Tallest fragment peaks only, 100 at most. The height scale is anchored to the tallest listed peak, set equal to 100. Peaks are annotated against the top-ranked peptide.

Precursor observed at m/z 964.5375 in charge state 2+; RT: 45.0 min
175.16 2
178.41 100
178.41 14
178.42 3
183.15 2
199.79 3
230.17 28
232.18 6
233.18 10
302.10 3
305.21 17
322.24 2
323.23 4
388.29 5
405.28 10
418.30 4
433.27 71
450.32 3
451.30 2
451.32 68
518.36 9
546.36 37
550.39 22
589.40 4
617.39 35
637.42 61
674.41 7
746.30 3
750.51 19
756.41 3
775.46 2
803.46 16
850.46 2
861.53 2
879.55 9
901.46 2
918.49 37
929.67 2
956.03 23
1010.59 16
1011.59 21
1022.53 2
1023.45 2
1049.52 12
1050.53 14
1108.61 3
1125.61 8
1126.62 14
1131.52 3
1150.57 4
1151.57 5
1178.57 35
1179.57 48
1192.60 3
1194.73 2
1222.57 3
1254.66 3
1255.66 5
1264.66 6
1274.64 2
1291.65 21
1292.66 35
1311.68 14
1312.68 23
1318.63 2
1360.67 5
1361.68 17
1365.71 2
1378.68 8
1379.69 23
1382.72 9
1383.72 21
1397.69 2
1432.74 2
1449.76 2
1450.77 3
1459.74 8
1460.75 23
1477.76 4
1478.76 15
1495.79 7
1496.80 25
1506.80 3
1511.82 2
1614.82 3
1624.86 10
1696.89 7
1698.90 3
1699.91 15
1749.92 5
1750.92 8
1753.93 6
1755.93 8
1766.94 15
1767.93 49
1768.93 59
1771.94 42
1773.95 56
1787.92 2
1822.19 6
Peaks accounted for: int. GED (302.10), whole tag (305.21), a1 (405.28), b1 (433.27), y1 (451.32), a2 (518.36), b2 (546.36), y2 (550.39), a3 (589.40), b3 (617.39), y3 (637.42), b4 (674.41), y4 (750.51), a5 (775.46), b5 (803.46), y5-H2O (861.53), y5 (879.55), b6-NH3 (901.46), b6 (918.49), prec-NH3²⁺ (956.03), y6 (1010.59), b7 (1049.52), b7+i (1050.53), y7 (1125.61), a8 (1150.57), a8+i (1151.57), b8 (1178.57), b8+i (1179.57), y8 (1254.66), b9 (1291.65), y9 (1311.68), b10-H2O (1360.67), b10 (1378.68), y10 (1382.72), a11 (1449.76), a11+i (1450.77), b11-H2O (1459.74), b11 (1477.76), y11-NH3 (1478.76), y11 (1495.79)
Top candidate: [+304.2071]-QLAGEDMEISVK[+304.2071]
Match confidence: secure
Calculated monoisotopic mass: 1927.0582 Da
Precursor mass error: +1.2 ppm
Explained intensity: 48%
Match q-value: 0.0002
Source protein: Calpain-1 catalytic subunit (CAPN1, P07384)
Position in protein: 553-564
Order not shown by the fragments: none

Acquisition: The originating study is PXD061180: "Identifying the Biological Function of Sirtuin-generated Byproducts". The sample comes from Homo sapiens. The protease here was trypsin. The fragmentation method was HCD, and the measurements were made on Orbitrap Fusion Lumos.